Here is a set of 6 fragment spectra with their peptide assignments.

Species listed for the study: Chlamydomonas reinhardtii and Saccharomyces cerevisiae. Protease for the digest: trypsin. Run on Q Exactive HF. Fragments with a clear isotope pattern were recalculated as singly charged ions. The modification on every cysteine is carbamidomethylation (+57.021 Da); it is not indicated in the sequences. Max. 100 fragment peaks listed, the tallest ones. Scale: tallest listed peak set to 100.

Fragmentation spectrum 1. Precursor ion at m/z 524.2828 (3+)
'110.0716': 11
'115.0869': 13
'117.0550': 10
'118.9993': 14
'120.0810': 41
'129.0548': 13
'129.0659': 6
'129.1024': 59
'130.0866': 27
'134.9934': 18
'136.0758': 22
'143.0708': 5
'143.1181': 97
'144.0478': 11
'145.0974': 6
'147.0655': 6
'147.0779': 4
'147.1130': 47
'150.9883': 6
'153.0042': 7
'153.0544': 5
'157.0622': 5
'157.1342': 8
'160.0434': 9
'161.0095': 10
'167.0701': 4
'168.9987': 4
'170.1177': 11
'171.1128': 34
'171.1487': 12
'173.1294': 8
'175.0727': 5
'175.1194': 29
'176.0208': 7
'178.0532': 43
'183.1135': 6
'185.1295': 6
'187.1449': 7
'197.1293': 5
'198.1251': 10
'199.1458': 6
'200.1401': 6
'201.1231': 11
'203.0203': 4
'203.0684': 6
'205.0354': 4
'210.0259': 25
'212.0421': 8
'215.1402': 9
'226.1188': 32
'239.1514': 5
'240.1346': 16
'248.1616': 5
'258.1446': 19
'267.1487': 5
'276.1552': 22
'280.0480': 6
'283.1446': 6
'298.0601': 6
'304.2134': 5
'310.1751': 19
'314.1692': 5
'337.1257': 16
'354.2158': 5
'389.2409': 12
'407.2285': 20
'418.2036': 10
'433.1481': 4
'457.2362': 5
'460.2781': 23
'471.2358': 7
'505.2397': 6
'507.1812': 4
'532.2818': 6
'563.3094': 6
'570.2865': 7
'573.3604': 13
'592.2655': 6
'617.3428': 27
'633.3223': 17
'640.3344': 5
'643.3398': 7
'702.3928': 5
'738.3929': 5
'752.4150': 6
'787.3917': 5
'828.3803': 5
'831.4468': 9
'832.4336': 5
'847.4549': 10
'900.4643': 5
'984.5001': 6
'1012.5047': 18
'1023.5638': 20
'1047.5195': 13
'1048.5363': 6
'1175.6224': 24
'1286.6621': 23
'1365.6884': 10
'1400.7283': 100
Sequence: AVPQKTDEELAIEK
Chance of being right: 0.99
Explained peaks:
m/z 147.1130: y_1 +K
m/z 276.1552: y_2 +E
m/z 389.2409: y_3 +I
m/z 460.2781: y_4 +A
m/z 573.3604: y_5 +L
m/z 831.4468: y_7 +EE
m/z 1047.5195: y_9 +TD
m/z 1175.6224: y_10 +K
m/z 1400.7283: y_12 +PQ
m/z 171.1128: b_2 +AV
m/z 129.1024: y_1-H2O
m/z 130.0866: y_1-NH3
m/z 258.1446: y_2-H2O
m/z 1286.6621: y_11-NH3
m/z 643.3398: y_11-H2O^2
m/z 143.1181: a_2
m/z 314.1692: int. ELA
m/z 354.2158: int. PQK
m/z 570.2865: int. PQKTD

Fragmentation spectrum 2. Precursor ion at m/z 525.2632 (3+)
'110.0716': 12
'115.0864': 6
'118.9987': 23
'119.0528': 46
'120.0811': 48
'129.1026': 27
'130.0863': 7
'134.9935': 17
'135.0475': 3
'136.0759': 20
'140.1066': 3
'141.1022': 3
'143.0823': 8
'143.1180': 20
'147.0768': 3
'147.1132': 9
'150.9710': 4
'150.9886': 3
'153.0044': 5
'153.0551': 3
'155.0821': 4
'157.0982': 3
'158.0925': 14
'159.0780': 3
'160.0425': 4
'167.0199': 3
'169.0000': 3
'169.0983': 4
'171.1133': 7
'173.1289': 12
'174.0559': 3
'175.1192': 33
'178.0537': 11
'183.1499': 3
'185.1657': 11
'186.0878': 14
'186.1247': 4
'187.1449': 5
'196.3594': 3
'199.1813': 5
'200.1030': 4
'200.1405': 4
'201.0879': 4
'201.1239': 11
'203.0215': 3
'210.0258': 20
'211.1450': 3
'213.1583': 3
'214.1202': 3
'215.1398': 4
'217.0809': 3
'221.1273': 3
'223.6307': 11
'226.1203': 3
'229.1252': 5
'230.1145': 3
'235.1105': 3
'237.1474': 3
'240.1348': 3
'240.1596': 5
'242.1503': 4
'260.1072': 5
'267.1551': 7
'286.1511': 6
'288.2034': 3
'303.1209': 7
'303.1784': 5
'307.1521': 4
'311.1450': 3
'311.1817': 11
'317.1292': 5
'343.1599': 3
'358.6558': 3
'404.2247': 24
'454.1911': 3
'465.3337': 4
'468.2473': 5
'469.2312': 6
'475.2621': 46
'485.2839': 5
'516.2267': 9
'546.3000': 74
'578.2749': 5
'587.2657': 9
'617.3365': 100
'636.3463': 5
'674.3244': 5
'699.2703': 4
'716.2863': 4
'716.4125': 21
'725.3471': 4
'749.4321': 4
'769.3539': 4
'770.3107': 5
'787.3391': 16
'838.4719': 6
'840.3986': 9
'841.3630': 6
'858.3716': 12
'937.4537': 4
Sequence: NAMQAAEAAVAAATQR
Chance of being right: 0.99
Explained peaks:
m/z 175.1192: y_1 +R
m/z 303.1784: y_2 +Q
m/z 404.2247: y_3 +T
m/z 475.2621: y_4 +A
m/z 546.3000: y_5 +A
m/z 617.3365: y_6 +A
m/z 716.4125: y_7 +V
m/z 186.0878: b_2 +NA
m/z 317.1292: b_3 +M
m/z 516.2267: b_5 +QA
m/z 587.2657: b_6 +A
m/z 787.3391: b_8 +EA
m/z 858.3716: b_9 +A
m/z 286.1511: y_2-NH3
m/z 229.1252: y_4-H2O^2
m/z 699.2703: b_7-NH3
m/z 770.3107: b_8-NH3
m/z 841.3630: b_9-NH3
m/z 158.0925: a_2
m/z 115.0864: int. AA-CO
m/z 143.0823: int. AA
m/z 143.1180: int. AV-CO
m/z 171.1133: int. AV
m/z 200.1030: int. QA
m/z 201.0879: int. AE
m/z 214.1202: int. AAA
m/z 230.1145: int. TQ
m/z 242.1503: int. AAV
m/z 260.1072: int. MQ
m/z 343.1599: int. AAEA

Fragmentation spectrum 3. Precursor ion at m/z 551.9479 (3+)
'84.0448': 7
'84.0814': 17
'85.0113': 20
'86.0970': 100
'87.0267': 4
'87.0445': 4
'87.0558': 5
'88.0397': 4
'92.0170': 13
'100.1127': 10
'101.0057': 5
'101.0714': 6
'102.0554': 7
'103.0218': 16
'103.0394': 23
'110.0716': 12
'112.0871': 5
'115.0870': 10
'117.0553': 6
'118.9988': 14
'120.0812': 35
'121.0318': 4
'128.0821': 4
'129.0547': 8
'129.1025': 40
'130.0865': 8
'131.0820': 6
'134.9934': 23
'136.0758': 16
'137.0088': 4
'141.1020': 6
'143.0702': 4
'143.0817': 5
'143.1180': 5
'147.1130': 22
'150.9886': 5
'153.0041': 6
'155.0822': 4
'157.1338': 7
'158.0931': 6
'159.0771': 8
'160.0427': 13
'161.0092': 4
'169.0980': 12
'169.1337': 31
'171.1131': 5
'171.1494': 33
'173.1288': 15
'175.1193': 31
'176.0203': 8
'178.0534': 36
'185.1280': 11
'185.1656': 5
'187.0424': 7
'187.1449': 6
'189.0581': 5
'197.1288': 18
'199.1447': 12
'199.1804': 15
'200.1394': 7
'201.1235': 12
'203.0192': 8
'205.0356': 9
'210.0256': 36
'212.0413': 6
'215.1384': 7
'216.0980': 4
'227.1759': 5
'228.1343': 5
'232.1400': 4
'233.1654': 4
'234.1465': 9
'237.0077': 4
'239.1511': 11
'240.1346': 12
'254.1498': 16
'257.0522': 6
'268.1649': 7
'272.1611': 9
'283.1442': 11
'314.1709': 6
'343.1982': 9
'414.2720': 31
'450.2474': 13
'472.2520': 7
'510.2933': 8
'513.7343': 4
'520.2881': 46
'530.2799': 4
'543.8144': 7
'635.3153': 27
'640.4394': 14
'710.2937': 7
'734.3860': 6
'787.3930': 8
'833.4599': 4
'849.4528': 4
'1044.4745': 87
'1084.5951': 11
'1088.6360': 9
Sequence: ASIAAPVPCSDLHSTK
Chance of being right: 0.90
Explained peaks:
m/z 147.1130: y_1 +K
m/z 472.2520: y_4 +HST
m/z 787.3930: y_7 +SDL
m/z 1044.4745: y_9 +PC
m/z 159.0771: b_2 +AS
m/z 272.1611: b_3 +I
m/z 343.1982: b_4 +A
m/z 129.1025: y_1-H2O
m/z 130.0865: y_1-NH3
m/z 513.7343: y_9-H2O^2
m/z 254.1498: b_3-H2O
m/z 131.0820: a_2
m/z 240.1346: int. AAP
m/z 268.1649: int. APV
m/z 710.2937: int. PCSDLH
m/z 84.0814: K-NH3 immonium
m/z 86.0970: L/I immonium
m/z 88.0397: D immonium
m/z 110.0716: H immonium

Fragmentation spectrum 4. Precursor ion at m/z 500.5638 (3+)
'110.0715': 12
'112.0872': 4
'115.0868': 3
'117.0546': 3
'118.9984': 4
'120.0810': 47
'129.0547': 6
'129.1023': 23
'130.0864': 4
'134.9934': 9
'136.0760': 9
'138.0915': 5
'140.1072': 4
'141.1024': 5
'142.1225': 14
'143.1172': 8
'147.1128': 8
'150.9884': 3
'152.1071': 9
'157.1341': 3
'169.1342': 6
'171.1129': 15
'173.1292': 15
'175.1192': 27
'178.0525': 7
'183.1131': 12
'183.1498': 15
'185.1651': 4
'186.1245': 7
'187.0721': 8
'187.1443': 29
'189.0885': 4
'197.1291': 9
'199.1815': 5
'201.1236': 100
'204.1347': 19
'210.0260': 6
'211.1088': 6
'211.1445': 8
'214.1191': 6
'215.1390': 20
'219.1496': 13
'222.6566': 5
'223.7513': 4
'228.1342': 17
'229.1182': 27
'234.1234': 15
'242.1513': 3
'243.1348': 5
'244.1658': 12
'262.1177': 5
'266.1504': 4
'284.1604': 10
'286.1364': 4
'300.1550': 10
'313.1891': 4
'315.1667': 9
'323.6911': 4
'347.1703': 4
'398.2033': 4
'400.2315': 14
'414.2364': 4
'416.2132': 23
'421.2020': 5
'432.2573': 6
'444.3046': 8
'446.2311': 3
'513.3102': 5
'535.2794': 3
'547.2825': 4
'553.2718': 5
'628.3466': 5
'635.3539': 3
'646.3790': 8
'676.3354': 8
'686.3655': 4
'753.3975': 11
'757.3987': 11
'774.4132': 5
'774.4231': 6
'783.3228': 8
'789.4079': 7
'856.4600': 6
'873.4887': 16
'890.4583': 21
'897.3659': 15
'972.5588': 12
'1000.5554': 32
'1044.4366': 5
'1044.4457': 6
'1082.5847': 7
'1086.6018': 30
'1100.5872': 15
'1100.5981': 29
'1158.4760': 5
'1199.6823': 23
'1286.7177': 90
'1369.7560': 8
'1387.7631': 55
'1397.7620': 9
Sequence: DLLNFNDDHPDGK
Chance of being right: 0.99
Explained peaks:
m/z 147.1128: y_1 +K
m/z 204.1347: y_2 +G
m/z 416.2132: y_4 +PD
m/z 553.2718: y_5 +H
m/z 783.3228: y_7 +DD
m/z 897.3659: y_8 +N
m/z 1044.4366: y_9 +F
m/z 1158.4760: y_10 +N
m/z 229.1182: b_2 +DL
m/z 129.1023: y_1-H2O
m/z 130.0864: y_1-NH3
m/z 186.1245: y_2-H2O
m/z 398.2033: y_4-H2O
m/z 211.1088: b_2-H2O
m/z 201.1236: a_2
m/z 110.0715: H immonium
m/z 120.0810: F immonium

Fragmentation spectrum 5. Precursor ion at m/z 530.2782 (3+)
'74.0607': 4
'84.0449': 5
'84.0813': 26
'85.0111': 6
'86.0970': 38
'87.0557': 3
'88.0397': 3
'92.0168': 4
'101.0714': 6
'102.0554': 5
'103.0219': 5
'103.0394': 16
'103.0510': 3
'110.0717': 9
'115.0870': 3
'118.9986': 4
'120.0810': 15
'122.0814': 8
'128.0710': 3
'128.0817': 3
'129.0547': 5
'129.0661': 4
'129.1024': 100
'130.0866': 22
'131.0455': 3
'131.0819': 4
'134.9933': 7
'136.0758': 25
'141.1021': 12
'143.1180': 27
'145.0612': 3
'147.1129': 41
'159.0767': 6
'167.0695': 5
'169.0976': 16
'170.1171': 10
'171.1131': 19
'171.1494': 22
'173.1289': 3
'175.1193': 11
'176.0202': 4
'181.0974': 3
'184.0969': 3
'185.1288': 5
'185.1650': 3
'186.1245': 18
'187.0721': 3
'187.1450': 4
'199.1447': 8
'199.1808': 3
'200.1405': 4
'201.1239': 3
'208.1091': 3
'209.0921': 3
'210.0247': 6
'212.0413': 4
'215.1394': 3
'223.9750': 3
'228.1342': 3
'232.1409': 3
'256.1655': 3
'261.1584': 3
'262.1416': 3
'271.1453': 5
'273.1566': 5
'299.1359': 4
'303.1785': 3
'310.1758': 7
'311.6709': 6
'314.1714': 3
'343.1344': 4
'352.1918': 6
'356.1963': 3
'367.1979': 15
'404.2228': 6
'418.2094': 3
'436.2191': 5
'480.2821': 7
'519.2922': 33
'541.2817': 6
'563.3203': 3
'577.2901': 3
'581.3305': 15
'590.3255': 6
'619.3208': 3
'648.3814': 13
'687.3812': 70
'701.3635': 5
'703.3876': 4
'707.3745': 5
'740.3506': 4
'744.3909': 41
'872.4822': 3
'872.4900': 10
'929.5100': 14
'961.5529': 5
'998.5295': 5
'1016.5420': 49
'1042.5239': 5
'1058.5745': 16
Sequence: TLHRNSVVSNGYNK
Chance of being right: 0.85
Explained peaks:
m/z 147.1129: y_1 +K
m/z 74.0607: y_1^2
m/z 261.1584: y_2 +N
m/z 131.0819: y_2^2
m/z 619.3208: y_11^2
m/z 744.3909: y_13^2 +LH
m/z 215.1394: b_2 +TL
m/z 352.1918: b_3 +H
m/z 311.6709: b_5^2 +RN
m/z 129.1024: y_1-H2O
m/z 130.0866: y_1-NH3
m/z 187.1450: a_2
m/z 84.0813: K-NH3 immonium
m/z 86.0970: L/I immonium
m/z 87.0557: N immonium
m/z 110.0717: H immonium
m/z 136.0758: Y immonium

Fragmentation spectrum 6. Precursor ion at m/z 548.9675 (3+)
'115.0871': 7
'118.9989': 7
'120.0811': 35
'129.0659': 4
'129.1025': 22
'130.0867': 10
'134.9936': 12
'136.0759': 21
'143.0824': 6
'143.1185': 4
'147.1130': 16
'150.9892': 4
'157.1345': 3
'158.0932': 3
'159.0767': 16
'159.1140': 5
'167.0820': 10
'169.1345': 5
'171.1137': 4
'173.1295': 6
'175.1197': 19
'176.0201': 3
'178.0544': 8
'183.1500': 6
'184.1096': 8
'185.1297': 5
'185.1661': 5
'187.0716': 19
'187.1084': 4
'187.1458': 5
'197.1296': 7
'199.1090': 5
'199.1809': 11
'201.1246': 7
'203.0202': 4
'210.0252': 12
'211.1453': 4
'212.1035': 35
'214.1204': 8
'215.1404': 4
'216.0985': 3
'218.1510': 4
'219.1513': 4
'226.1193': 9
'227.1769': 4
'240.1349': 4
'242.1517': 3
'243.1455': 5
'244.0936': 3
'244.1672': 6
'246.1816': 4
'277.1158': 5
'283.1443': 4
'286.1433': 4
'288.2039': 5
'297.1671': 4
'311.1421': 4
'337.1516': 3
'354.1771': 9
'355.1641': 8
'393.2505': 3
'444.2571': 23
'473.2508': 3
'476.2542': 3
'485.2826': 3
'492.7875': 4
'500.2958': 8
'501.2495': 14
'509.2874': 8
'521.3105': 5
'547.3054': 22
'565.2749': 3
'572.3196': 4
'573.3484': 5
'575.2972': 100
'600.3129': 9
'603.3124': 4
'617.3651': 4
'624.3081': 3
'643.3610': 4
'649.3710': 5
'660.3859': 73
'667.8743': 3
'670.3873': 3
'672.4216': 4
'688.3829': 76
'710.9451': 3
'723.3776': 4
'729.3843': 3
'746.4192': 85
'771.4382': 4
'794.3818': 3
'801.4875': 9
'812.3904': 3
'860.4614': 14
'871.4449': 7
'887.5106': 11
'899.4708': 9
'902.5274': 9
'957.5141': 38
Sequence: RSSLMIPNPQQFVK
Chance of being right: 0.99
Explained peaks:
m/z 147.1130: y_1 +K
m/z 246.1816: y_2 +V
m/z 393.2505: y_3 +F
m/z 197.1296: y_3^2
m/z 521.3105: y_4 +Q
m/z 649.3710: y_5 +Q
m/z 746.4192: y_6 +P
m/z 860.4614: y_7 +N
m/z 957.5141: y_8 +P
m/z 444.2571: b_4
m/z 575.2972: b_5 +M
m/z 688.3829: b_6 +I
m/z 899.4708: b_8 +PN
m/z 129.1025: y_1-H2O
m/z 130.0867: y_1-NH3
m/z 214.1204: b_4-NH3^2
m/z 547.3054: a_5
m/z 660.3859: a_6
m/z 173.1295: int. SL-CO
m/z 183.1500: int. IP-CO
m/z 184.1096: int. PN-CO
m/z 201.1246: int. SL
m/z 211.1453: int. IP
m/z 212.1035: int. PN
m/z 226.1193: int. PQ
m/z 354.1771: int. PQQ
m/z 501.2495: int. PQQF
m/z 565.2749: int. PNPQQ
m/z 600.3129: int. PQQFV
m/z 120.0811: F immonium